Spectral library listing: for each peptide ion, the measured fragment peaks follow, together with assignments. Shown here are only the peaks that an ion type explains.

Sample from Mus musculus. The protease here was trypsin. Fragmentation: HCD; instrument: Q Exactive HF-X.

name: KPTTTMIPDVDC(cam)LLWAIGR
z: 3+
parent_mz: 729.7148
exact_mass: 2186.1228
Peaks
602.341; 100.0 "y5+"
715.425; 62.2 "y6+"
773.424; 57.7 "b7+"
416.263; 48.9 "y4+"
232.141; 33.2 "y2+"
828.509; 26.5 "y7+"
427.183; 21.7 "PDVD internal"
1103.562; 20.0 "y9+"
213.087; 20.0 "PD internal"
345.225; 19.8 "y3+"
660.337; 18.9 "b6+"
985.504; 16.4 "b9+"
159.092; 14.3 "imm W"
988.540; 13.2 "y8+"
175.119; 12.2 "y1+"
680.320; 7.4 "b12++"
708.367; 7.4 "y12++ M+1"
312.154; 6.9 "PDV internal"
645.327; 6.8 "PTTTMI internal"
707.862; 6.2 "y12++"
1414.709; 6.2 "y12+"
133.044; 6.2 "imm C(cam)"
1199.595; 5.8 "b11+"
$$$$
P(correct): 99%